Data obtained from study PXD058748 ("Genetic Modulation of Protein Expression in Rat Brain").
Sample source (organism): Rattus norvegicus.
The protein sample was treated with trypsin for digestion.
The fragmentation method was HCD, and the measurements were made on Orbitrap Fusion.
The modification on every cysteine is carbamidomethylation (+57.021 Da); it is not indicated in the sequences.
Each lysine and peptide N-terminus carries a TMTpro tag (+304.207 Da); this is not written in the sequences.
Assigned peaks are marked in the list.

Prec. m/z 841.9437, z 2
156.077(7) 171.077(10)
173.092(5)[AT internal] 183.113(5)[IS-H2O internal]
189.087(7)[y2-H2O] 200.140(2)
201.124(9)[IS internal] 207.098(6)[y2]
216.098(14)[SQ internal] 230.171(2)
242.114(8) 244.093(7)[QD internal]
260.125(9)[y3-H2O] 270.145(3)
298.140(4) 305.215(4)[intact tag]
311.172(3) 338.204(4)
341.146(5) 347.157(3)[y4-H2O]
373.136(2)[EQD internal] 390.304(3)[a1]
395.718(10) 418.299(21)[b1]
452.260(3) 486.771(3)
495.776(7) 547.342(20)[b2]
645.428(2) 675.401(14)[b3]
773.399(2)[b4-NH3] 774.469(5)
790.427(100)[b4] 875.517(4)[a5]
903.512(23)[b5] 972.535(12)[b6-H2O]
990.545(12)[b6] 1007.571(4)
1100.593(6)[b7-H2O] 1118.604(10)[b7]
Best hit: LEQDISQVTSATS (very strong, 99%)
Theoretical neutral mass: 1681.8695 Da
Share of listed intensity explained: 78%
Backbone bonds with an ion: 8 of 12
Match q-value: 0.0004
Source protein: UPF0449 protein C19orf25 homolog (Q6AY72)
Location: 97-109
Order not shown by the fragments: V8-A11, T12-S13